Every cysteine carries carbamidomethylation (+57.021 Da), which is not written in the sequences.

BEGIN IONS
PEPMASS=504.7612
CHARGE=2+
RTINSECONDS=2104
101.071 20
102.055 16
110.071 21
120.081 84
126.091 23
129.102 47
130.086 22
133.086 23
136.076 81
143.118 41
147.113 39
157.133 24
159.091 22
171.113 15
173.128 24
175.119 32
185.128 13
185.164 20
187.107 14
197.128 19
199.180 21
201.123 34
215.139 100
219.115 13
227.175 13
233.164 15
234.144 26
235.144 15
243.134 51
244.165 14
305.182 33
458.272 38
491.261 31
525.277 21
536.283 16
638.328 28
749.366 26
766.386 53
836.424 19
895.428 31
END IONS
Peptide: LEQFWASK (99%)
PTMs: none | Molecular formula: C48H69N11O13 | Theoretical neutral mass: 1007.5076 Da | Mass error: +0.2 ppm | Backbone bonds with an ion: 7 of 7 | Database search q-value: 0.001 | Measured neutral mass: 1007.508 Da
Assigned peaks: imm(Q) = 101.071, imm(E) = 102.055, imm(F) = 120.081, y1-H2O = 129.102, y1-NH3 = 130.086, y1 = 147.113, imm(W) = 159.091, a2 = 215.139, y2 = 234.144, b2 = 243.134, y3 = 305.182, y4 = 491.261, y5 = 638.328, y6-NH3 = 749.366, y6 = 766.386, y7 = 895.428

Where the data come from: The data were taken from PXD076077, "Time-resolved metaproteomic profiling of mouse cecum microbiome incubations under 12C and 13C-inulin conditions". The protease here was trypsin. Measured on Orbitrap Fusion (HCD).